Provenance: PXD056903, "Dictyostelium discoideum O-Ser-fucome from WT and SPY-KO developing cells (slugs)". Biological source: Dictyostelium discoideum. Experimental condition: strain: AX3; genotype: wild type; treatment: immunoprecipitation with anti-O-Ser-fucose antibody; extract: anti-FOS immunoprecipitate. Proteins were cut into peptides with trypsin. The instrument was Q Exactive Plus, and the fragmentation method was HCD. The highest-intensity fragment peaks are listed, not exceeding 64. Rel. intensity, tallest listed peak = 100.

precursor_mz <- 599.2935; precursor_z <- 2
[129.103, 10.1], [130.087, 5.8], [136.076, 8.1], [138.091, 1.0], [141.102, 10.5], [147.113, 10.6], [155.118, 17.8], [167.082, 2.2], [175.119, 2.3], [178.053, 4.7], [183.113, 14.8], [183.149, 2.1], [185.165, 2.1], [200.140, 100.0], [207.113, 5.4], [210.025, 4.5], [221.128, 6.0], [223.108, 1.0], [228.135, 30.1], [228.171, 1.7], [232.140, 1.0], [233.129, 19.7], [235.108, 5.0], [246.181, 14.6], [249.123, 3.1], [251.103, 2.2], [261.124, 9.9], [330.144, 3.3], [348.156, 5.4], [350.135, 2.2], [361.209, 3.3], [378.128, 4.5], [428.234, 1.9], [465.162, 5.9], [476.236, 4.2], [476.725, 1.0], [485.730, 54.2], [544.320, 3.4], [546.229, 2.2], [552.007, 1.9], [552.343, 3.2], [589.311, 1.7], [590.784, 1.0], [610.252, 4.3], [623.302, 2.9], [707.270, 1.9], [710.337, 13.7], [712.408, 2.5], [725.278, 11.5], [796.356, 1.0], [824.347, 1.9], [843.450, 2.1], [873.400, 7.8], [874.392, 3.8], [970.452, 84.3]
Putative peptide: NIPYSFDDVK 0.99
Mods: none | Mass error: +0.9 ppm | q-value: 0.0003 | Protein match: RNA-binding region RNP-1 domain-containing protein (DDB_G0284167, Q54Q30) | Organism: Dictyostelium discoideum
Identified fragments: 129.103 -> y1-H2O | 130.087 -> y1-NH3 | 136.076 -> Imm-Y | 147.113 -> y1 | 200.140 -> a2 | 207.113 -> internal SF-CO | 223.108 -> internal YS-CO | 228.135 -> b2 | 228.171 -> y2-H2O | 233.129 -> internal PY-CO | 235.108 -> internal SF | 246.181 -> y2 | 251.103 -> internal YS | 261.124 -> internal PY | 330.144 -> internal PYS-H2O | 348.156 -> internal PYS | 350.135 -> internal SFD | 361.209 -> y3 | 378.128 -> internal FDD | 465.162 -> internal SFDD | 476.236 -> y4 | 476.725 -> y8-H2O++ | 485.730 -> y8++ | 590.784 -> prec-NH3++ | 610.252 -> internal PYSFD | 623.302 -> y5 | 710.337 -> y6 | 725.278 -> internal PYSFDD | 873.400 -> y7 | 970.452 -> y8